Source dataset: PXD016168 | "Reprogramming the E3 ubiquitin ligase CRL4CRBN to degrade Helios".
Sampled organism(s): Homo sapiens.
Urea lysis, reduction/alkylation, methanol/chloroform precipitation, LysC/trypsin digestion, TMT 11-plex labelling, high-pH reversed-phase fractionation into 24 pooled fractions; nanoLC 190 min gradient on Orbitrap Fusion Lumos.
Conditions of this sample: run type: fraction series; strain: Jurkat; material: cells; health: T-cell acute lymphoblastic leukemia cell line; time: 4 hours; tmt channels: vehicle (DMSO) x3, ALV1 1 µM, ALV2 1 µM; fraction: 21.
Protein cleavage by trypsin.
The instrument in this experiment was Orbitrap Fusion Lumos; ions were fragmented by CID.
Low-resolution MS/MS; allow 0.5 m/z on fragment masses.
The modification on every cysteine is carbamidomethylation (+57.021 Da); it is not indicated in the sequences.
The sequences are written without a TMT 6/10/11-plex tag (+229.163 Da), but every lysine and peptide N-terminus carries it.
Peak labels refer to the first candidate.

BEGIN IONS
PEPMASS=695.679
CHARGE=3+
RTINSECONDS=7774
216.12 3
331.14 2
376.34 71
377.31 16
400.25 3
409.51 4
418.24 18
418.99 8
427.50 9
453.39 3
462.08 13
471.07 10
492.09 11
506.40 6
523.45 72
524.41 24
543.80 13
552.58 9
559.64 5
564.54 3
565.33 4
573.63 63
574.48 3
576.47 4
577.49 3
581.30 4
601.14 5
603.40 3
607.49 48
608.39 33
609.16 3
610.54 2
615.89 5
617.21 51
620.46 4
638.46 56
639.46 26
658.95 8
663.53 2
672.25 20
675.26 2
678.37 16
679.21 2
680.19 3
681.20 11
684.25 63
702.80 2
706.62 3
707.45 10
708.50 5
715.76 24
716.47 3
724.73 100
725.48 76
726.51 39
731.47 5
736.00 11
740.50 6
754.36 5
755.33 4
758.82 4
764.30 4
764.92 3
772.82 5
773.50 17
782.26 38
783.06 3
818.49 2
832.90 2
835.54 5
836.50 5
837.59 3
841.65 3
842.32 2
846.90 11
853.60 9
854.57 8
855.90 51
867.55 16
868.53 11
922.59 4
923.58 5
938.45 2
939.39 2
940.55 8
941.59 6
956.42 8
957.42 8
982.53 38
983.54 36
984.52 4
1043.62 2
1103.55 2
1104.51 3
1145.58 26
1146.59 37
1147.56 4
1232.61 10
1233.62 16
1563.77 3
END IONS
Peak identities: y1 376.34, y2 523.45, y3 638.46, y4 725.48, y5 853.60, y5++ 427.50, y6 940.55, y6++ 471.07, y7 1103.55, y7++ 552.58, b3 607.49, b5 867.55, b6 982.53, b6++ 492.09, b7 1145.58, b7++ 573.63, b8 1232.61, b8++ 617.21, b9++ 681.20, b10++ 724.73, b11++ 782.26, y3-H2O 620.46, y4-H2O 707.45, y5-H2O 835.54, y5-NH3 836.50, y6-H2O 922.59, y6-NH3 923.58, y1 M+1 377.31, y2 M+1 524.41, y3 M+1 639.46, y4 M+1 726.51, y5-NH3 M+1 837.59, b5 M+1 868.53
Plausible peptides:
1. EFTPYDYSQSDFK (confident)
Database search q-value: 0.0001
Source protein: Exosome complex component 10 (EXOSC10, Q01780)
Residues: 814-826